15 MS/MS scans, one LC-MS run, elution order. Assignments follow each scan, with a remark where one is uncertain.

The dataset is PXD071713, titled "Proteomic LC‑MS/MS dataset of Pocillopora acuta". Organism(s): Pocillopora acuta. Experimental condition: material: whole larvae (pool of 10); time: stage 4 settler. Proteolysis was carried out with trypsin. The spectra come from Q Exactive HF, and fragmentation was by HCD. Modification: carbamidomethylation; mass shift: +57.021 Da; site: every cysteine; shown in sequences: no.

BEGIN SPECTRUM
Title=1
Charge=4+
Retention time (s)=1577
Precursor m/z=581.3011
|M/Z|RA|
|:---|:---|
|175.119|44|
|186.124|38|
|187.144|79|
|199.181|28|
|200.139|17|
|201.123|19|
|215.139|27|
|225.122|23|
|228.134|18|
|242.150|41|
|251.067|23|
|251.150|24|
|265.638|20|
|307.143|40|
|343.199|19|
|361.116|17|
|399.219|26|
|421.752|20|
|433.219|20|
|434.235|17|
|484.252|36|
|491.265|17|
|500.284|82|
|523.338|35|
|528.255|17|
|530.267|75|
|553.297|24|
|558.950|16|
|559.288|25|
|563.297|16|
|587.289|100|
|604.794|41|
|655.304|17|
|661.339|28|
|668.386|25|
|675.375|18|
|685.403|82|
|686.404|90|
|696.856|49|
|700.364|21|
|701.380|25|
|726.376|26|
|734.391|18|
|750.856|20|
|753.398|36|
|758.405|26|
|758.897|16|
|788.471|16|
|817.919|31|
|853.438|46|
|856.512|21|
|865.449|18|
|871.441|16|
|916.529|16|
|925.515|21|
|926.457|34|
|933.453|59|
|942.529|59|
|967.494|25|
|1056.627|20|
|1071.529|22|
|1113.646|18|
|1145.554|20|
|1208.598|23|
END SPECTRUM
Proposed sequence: LQTLCAEIAIHEAHKDAICK as its M+1 isotope (almost certain, 99%)
Peak labels:
- y2, 307.14
- y4, 491.27
- y6, 734.39
- y7, 871.44
- y9, 1071.53
- y10, 1208.60
- y10++, 604.79
- y11++, 661.34
- y12++, 696.86
- y13++, 753.40
- y14++, 817.92
- y15++, 853.44
- y16++, 933.45
- b2, 242.15
- b3, 343.20
- b2-NH3, 225.12
- CAE internal, 361.12

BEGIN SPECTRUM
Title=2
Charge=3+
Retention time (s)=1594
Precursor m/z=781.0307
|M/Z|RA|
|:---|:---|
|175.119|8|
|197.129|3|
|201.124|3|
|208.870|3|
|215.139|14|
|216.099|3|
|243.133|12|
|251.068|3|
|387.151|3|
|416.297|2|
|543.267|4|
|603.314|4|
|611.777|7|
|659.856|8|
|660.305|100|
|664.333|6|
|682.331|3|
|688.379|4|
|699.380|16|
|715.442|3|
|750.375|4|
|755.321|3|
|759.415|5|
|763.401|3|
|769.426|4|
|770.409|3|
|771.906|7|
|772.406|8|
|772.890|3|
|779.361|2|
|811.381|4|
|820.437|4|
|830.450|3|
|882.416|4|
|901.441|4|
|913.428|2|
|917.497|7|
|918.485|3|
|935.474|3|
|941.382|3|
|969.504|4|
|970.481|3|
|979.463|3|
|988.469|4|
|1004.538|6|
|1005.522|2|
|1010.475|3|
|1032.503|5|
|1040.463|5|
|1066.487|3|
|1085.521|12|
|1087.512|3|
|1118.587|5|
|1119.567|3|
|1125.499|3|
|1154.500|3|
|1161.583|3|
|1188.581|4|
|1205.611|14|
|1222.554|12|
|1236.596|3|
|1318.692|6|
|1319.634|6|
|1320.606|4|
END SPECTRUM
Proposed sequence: M[Oxidation]DQVHQWVNTPSSDPAGLGER as its M+1 isotope (highly likely, 85%)
Peak labels:
- y1, 175.12
- y7, 699.38
- y9, 901.44
- y10, 988.47
- y11, 1085.52
- y11++, 543.27
- b6, 755.32
- b7, 941.38
- b8, 1040.46
- b9, 1154.50

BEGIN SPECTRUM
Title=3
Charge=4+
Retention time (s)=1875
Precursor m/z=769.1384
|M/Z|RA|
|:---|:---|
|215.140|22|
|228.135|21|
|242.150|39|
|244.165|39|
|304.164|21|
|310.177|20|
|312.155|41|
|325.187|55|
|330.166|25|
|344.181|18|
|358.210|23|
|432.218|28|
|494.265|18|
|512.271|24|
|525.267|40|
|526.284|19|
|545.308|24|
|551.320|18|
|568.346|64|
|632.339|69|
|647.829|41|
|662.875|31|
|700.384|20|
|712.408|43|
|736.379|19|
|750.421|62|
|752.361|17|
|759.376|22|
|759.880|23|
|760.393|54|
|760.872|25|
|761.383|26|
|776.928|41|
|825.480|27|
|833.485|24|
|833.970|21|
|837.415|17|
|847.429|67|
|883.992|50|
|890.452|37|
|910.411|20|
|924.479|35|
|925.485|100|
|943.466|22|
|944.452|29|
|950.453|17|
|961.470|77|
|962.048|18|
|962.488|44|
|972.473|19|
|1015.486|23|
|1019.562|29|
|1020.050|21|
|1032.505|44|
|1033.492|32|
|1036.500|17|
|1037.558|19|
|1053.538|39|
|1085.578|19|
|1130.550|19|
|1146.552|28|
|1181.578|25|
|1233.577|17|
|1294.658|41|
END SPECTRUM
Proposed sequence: AIEATN[Deamidated]NSTMDGVTLEVSLAKPQPANKDR as its M+2 isotope (about even, 40%); else AIEATNN[Deamidated]STMDGVTLEVSLAKPQPANKDR as its M+2 isotope (about even, 40%); else AIEATNNSTMDGVTLEVSLAKPQPANKDR as its M+3 isotope (less likely, 10%)
Peak labels (best match):
- y6, 700.38
- y8, 925.49
- y12++, 662.88
- y13++, 712.41
- y14++, 776.93
- y15++, 833.49
- y16++, 883.99
- y18++, 962.05
- y19++, 1019.56

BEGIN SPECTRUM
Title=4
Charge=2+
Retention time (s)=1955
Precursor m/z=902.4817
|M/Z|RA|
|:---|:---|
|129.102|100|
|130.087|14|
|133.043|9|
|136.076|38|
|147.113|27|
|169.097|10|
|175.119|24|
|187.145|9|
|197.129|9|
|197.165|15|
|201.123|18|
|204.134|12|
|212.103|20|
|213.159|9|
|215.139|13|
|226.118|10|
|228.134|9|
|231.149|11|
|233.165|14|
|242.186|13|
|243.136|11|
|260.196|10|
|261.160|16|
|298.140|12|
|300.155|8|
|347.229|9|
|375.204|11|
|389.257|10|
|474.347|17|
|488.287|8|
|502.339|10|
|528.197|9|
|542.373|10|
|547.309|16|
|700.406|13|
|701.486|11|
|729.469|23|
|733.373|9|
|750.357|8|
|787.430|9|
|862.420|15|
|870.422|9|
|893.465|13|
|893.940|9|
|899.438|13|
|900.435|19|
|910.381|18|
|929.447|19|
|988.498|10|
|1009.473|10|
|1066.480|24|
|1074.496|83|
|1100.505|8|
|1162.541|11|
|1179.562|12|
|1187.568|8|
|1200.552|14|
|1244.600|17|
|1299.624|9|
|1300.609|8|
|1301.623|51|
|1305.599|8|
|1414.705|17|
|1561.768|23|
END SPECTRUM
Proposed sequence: KIFIGGLPDEADAESIK as its M+1 isotope (almost certain, 99%)
Peak labels:
- y1, 147.11
- y2, 260.20
- y3, 347.23
- y5, 547.31
- y7, 733.37
- y8, 862.42
- y10, 1074.50
- y11, 1187.57
- y12, 1244.60
- y13, 1301.62
- y14, 1414.71
- y15, 1561.77
- b2, 242.19
- b3, 389.26
- b4, 502.34
- b7, 729.47
- y1-H2O, 129.10
- y1-NH3, 130.09
- a4, 474.35
- p-NH3++, 893.47
- IGG internal, 228.13
- FIGG internal, 375.20
- PDEAD internal, 528.20

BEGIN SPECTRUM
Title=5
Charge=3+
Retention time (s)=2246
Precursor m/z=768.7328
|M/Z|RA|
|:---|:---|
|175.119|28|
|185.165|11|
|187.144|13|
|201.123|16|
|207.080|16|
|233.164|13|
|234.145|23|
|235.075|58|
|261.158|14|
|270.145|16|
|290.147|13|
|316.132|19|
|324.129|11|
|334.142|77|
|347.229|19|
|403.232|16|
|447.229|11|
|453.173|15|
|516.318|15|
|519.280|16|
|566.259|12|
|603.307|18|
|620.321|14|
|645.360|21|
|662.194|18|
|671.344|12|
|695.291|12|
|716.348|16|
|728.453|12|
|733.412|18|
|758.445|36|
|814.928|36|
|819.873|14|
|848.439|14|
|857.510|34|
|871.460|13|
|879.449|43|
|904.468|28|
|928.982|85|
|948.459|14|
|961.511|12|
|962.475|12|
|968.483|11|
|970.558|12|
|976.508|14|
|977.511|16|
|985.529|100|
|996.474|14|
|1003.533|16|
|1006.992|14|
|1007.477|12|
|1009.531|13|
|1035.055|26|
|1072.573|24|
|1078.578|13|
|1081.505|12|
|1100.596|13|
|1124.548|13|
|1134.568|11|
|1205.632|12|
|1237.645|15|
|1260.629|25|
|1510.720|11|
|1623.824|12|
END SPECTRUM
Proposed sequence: M[Oxidation]SVIVEGRPDIELDLTGDLSK as its M+1 isotope (almost certain, 99%)
Peak labels:
- y2, 234.15
- y3, 347.23
- y5, 519.28
- y6, 620.32
- y7, 733.41
- y8, 848.44
- y9, 961.51
- y15++, 814.93
- y16++, 879.45
- y17++, 928.98
- y19++, 1035.06
- y20++, 1078.58
- b2, 235.08
- b3, 334.14
- b4, 447.23
- b9, 985.53
- y6-NH3, 603.31
- y18-H2O++, 976.51
- b3-CH4SO, 270.15
- b3-H2O, 316.13
- b9-NH3, 968.48
- a2, 207.08
- LS internal, 201.12

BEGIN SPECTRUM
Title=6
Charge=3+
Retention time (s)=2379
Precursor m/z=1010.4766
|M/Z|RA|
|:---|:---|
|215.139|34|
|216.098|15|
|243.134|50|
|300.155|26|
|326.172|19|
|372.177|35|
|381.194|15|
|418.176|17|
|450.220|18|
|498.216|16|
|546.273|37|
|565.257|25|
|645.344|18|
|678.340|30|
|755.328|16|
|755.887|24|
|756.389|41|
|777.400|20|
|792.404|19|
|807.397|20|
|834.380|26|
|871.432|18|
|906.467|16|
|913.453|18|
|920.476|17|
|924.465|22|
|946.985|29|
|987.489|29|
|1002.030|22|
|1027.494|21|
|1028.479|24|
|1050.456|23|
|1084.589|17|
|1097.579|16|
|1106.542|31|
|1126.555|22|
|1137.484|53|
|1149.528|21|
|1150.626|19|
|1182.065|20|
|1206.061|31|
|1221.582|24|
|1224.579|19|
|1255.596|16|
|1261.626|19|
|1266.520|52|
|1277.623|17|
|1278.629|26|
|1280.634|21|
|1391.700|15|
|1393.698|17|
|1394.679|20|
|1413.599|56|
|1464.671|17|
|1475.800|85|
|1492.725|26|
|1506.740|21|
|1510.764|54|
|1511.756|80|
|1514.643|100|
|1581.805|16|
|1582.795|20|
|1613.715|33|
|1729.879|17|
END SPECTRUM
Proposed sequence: IEEFVNGALDSFDKNQDGEIELSEMAK as its M+1 isotope (highly likely, 85%)
Peak labels:
- y5, 565.26
- y6, 678.34
- y7, 807.40
- y8, 920.48
- y10, 1106.54
- y11, 1221.58
- y18++, 1028.48
- y22++, 1206.06
- y23++, 1255.60
- b2, 243.13
- b3, 372.18
- a2, 215.14

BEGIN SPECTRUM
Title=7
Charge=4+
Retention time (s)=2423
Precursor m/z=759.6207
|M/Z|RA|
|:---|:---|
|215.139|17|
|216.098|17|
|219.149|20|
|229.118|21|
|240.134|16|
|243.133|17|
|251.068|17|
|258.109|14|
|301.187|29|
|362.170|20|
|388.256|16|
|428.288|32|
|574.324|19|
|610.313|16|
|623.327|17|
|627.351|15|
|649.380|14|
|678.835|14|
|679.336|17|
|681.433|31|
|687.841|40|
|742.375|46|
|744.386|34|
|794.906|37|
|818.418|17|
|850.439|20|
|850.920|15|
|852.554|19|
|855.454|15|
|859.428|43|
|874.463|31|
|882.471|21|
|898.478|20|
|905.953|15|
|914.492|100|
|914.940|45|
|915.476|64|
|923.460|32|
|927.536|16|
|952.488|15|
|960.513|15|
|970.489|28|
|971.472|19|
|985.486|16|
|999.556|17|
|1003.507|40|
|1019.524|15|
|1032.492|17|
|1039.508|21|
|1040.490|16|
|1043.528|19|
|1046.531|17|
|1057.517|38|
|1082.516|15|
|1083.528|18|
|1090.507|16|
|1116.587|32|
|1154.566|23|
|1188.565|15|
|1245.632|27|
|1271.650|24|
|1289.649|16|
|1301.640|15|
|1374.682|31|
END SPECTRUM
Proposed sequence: LKNAEADLDSMQETIEELEDGKADLQK as its M+2 isotope (almost certain, 99%)
Peak labels:
- y3, 388.26
- y5, 574.32
- y8, 874.46
- y9, 1003.51
- y10, 1116.59
- y11, 1245.63
- y11++, 623.33
- y12, 1374.68
- y12++, 687.84
- y13++, 744.39
- y14++, 794.91
- y15++, 859.43
- y16++, 923.46
- y18++, 1032.49
- b6, 627.35
- b7, 742.38
- b8, 855.45
- b9, 970.49
- b10, 1057.52
- b11, 1188.57
- y9-H2O, 985.49
- y12-H2O++, 678.84
- y12-NH3++, 679.34
- y15-NH3++, 850.92
- y16-NH3++, 914.94
- b6-NH3, 610.31
- b10-H2O, 1039.51
- b10-NH3, 1040.49
- TI internal, 215.14
- DL internal, 229.12
- IE internal, 243.13
- QE internal, 258.11

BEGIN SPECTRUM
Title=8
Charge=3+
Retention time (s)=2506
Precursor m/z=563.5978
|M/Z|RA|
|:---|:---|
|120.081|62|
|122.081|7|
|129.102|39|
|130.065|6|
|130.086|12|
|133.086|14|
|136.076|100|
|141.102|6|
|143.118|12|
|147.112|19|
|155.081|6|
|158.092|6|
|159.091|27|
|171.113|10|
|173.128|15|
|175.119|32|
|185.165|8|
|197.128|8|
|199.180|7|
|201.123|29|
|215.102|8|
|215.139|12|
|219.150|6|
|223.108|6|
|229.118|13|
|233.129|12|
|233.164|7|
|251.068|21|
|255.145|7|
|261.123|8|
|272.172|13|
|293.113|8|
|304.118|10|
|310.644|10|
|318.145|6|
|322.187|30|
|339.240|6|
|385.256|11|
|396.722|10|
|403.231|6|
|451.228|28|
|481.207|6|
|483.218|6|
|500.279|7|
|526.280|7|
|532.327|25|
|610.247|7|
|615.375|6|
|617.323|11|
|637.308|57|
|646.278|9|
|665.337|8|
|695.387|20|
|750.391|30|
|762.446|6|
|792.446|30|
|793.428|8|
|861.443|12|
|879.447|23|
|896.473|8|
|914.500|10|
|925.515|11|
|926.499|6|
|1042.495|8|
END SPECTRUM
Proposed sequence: VDNPGYYELWEFR as its M+1 isotope (almost certain, 99%)
Peak labels:
- y1, 175.12
- y2, 322.19
- y3, 451.23
- y4, 637.31
- y5, 750.39
- y7, 1042.50
- b2, 215.10
- b5, 483.22
- b6, 646.28
- y1-NH3, 158.09
- y4-NH3++, 310.64
- PG internal, 155.08
- YE internal, 293.11
- PGY internal, 318.15
- PGYY internal, 481.21
- PGYYE internal, 610.25
- F immonium, 120.08
- Y immonium, 136.08
- W immonium, 159.09

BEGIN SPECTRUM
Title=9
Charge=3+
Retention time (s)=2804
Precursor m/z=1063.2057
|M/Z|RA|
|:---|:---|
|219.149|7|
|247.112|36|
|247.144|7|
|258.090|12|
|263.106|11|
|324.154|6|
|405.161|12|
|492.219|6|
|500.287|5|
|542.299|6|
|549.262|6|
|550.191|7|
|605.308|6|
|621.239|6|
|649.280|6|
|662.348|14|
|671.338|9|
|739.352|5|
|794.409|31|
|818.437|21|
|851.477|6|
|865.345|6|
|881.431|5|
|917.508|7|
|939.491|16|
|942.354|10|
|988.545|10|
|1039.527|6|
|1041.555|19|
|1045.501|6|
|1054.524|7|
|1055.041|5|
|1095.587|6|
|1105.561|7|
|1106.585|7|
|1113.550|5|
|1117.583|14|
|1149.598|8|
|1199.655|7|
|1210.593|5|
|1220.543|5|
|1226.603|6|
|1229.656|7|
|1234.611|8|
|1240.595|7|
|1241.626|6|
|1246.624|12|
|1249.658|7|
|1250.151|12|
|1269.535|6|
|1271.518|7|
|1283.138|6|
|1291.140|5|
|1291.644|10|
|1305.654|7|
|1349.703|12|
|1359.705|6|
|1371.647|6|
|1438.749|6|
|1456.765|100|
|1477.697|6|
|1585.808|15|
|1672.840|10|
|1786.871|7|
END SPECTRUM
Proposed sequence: FVMNLLNEM[Oxidation]SVGMQANRVEVIPFGTSASK as its M+2 isotope (about even, 40%); else FVMNLLNEMSVGM[Oxidation]QANRVEVIPFGTSASK as its M+2 isotope (less likely, 15%)
Peak labels (best match):
- y8, 794.41
- y20++, 1039.53
- y23++, 1234.61
- y24++, 1291.14
- b2, 247.14
- b4, 492.22
- b5, 605.31
- y10-H2O, 988.55
- y11-H2O, 1117.58
- a2, 219.15
- y24++ iso1, 1291.64

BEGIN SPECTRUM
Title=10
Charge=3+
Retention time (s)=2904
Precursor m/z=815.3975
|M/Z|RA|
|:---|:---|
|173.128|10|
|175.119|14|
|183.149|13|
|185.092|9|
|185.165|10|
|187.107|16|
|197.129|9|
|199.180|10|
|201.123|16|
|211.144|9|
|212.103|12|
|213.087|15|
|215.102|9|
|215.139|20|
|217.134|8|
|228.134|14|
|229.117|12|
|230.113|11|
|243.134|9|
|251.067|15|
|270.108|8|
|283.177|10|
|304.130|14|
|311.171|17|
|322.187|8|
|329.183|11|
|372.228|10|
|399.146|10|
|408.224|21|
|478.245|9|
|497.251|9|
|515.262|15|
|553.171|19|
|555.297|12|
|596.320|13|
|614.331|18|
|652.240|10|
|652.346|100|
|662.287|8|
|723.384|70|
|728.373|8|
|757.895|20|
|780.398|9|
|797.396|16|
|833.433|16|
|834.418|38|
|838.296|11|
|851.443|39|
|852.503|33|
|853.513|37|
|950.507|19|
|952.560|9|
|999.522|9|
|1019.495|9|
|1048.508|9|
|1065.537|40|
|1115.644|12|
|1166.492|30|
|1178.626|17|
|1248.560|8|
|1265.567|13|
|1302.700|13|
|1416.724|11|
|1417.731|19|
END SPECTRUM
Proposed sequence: AGTVWVNCYDVLDVQAPFGGFK as its M+1 isotope (almost certain, 99%)
Peak labels:
- y4, 408.22
- y5, 555.30
- y6, 652.35
- y7, 723.38
- y8, 851.44
- y9, 950.51
- y10, 1065.54
- y11, 1178.63
- b3, 230.11
- b4, 329.18
- b5, 515.26
- b6, 614.33
- b7, 728.37
- b10, 1166.49
- b11, 1265.57
- y8-NH3, 834.42
- y10-NH3, 1048.51
- b3-H2O, 212.10
- b4-H2O, 311.17
- b5-H2O, 497.25
- b6-H2O, 596.32
- TV-CO internal, 173.13
- DV-CO internal, 187.11
- TV internal, 201.12
- DV internal, 215.10
- VQ internal, 228.13
- LD internal, 229.12
- NCYD internal, 553.17

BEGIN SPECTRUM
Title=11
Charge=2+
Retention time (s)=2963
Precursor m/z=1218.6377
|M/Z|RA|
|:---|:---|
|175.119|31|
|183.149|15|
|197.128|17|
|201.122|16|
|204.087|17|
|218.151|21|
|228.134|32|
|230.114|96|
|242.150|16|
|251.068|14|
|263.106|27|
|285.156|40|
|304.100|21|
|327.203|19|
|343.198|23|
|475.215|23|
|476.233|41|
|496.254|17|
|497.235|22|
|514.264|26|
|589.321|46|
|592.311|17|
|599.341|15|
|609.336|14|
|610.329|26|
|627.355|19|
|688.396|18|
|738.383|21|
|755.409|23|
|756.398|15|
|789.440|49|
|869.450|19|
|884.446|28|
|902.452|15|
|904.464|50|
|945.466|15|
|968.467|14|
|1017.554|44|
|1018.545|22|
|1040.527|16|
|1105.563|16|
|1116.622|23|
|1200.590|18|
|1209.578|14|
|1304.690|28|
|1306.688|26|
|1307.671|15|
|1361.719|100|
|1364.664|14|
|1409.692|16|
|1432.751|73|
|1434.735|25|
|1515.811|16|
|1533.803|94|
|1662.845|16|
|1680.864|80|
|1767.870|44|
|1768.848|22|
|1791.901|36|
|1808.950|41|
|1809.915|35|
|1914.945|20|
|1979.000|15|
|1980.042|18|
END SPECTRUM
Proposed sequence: TQINGLQFTAGSTVIDTVIEEAK as its M+1 isotope (almost certain, 99%)
Peak labels:
- y2, 218.15
- y4, 476.23
- y5, 589.32
- y6, 688.40
- y7, 789.44
- y8, 904.46
- y9, 1017.55
- y10, 1116.62
- y11++, 609.34
- y12, 1304.69
- y13, 1361.72
- y14, 1432.75
- y15, 1533.80
- y16, 1680.86
- y17, 1808.95
- y19, 1979.00
- b2, 230.11
- b3, 343.20
- b5, 514.26
- b6, 627.36
- b7, 755.41
- y2-NH3, 201.12
- y15-H2O, 1515.81
- y16-H2O, 1662.85
- y17-NH3, 1791.90
- b5-H2O, 496.25
- b5-NH3, 497.24
- b6-NH3, 610.33
- b7-NH3, 738.38
- b8-H2O, 884.45
- b12-H2O, 1200.59
- IN internal, 228.13
- QI internal, 242.15
- ING internal, 285.16

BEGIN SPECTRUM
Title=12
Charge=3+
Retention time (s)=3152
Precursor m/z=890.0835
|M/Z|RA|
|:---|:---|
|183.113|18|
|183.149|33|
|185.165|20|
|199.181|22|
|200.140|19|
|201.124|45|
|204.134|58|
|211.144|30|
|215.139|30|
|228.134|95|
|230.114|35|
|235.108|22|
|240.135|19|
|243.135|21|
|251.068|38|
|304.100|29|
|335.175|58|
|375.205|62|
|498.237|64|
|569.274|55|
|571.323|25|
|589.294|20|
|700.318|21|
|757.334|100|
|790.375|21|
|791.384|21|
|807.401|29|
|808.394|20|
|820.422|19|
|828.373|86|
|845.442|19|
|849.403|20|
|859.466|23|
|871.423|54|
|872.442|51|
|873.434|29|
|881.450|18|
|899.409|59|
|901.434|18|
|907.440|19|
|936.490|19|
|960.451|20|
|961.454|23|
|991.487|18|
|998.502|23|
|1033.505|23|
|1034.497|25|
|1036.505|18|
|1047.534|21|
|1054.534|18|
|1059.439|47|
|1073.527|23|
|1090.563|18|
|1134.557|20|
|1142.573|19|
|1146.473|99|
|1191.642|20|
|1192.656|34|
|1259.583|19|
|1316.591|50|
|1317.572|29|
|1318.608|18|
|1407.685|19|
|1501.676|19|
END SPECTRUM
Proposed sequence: LNFVDFATGSLGQGLSCAAGMAYMGK as its M+2 isotope (almost certain, 98%)
Peak labels:
- y2, 204.13
- y3, 335.18
- y4, 498.24
- y5, 569.27
- y6, 700.32
- y7, 757.33
- y8, 828.37
- y9, 899.41
- y10, 1059.44
- y11, 1146.47
- y13, 1316.59
- y15, 1501.68
- b2, 228.13
- b3, 375.21
- b5, 589.29
- b7, 807.40
- b14, 1407.69
- b7-NH3, 790.38
- b10-H2O, 1034.50
- a2, 200.14
- SL-H2O internal, 183.11
- SL internal, 201.12
- ATG internal, 230.11
- AY internal, 235.11
- b7-NH3 iso1, 791.38

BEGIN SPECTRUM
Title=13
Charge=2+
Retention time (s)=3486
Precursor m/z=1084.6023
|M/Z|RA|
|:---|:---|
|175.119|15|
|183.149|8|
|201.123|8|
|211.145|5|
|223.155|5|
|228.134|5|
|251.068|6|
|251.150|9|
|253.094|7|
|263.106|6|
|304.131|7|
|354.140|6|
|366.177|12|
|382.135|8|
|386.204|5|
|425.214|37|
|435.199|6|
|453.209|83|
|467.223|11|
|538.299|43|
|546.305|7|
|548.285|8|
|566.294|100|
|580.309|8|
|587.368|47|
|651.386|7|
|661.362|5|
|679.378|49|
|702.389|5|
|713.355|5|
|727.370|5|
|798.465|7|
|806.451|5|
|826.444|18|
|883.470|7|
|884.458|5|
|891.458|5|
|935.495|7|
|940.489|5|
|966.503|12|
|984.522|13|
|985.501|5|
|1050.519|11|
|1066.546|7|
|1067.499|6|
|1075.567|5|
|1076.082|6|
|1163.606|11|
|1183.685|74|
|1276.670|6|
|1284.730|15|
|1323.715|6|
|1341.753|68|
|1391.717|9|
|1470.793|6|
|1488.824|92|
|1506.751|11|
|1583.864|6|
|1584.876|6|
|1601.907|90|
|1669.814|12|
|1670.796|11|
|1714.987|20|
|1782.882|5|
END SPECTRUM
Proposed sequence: VTDHIIFGTPGTLLDWILR as its M+1 isotope (almost certain, 99%)
Peak labels:
- y1, 175.12
- y4, 587.37
- y5, 702.39
- y10, 1183.69
- y11, 1284.73
- y12, 1341.75
- y13, 1488.82
- y14, 1601.91
- y15, 1714.99
- b2, 201.12
- b4, 453.21
- b5, 566.29
- b6, 679.38
- b7, 826.44
- b8, 883.47
- b9, 984.52
- y14-NH3, 1584.88
- b4-H2O, 435.20
- b5-H2O, 548.29
- b6-H2O, 661.36
- b9-H2O, 966.50
- a4, 425.21
- a5, 538.30
- a6, 651.39
- HI-CO internal, 223.16
- HI internal, 251.15
- DH internal, 253.09
- TDH internal, 354.14
- DHI internal, 366.18
- TDHI internal, 467.22

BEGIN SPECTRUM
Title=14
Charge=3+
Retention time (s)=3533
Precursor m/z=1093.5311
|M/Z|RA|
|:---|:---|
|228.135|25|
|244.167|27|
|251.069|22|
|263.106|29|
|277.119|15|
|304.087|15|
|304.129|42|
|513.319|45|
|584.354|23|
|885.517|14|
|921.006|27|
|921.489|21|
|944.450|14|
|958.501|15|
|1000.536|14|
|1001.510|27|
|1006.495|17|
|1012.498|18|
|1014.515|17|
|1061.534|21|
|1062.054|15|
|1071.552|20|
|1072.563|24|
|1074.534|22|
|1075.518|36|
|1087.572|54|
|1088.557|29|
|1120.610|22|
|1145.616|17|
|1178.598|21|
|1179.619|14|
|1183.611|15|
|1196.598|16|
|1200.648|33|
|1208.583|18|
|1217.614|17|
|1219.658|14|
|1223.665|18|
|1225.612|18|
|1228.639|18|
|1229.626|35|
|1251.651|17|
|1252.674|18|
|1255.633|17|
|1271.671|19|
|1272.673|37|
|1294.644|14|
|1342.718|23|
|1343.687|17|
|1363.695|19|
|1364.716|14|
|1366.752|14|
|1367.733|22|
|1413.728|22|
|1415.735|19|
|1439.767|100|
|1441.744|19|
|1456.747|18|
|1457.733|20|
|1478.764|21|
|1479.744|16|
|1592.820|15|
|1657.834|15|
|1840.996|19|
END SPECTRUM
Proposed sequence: GPSCEDHYGQAALSVILDYLSDTSIAPLQR as its M+2 isotope (more likely than not, 75%); else GPSCEDHYGQ[Deamidated]AALSVILDYLSDTSIAPLQR as its M+1 isotope (less likely, 10%)
Peak labels (best match):
- y4, 513.32
- y5, 584.35
- y8, 885.52
- y9, 1000.54
- y10, 1087.57
- y11, 1200.65
- y12, 1363.70
- y13, 1478.76
- y27+++, 1012.50
- y11-NH3, 1183.61
- y25-H2O++, 1364.72

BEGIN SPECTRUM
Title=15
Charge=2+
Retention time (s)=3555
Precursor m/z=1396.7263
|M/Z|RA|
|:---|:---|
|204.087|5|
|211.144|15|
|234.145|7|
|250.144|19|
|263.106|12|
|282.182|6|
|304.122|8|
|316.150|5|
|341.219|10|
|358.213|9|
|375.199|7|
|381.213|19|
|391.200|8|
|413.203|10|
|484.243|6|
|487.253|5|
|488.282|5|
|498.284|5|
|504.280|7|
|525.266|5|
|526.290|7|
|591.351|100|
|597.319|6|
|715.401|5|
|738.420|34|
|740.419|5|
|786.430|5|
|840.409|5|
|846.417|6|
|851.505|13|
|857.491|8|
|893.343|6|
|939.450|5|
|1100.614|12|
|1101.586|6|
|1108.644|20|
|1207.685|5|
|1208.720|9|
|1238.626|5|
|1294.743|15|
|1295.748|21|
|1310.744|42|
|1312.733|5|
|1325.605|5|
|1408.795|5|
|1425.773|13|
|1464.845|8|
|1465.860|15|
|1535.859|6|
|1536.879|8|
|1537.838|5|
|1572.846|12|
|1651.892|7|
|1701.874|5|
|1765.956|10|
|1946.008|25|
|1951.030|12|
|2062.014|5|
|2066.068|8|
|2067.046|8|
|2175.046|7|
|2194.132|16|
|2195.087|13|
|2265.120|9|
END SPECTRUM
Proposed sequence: LLNYLNDPFEFDPIGSVAANIIAER as its M+1 isotope (highly likely, 95%)
Peak labels:
- y3, 375.20
- y4, 488.28
- y6, 715.40
- y8, 857.49
- y11, 1100.61
- y13, 1310.74
- y14, 1425.77
- y15, 1572.85
- y16, 1701.87
- y18, 1946.01
- y20, 2175.05
- b3, 341.22
- b4, 504.28
- b4-NH3, 487.25
- LNY internal, 391.20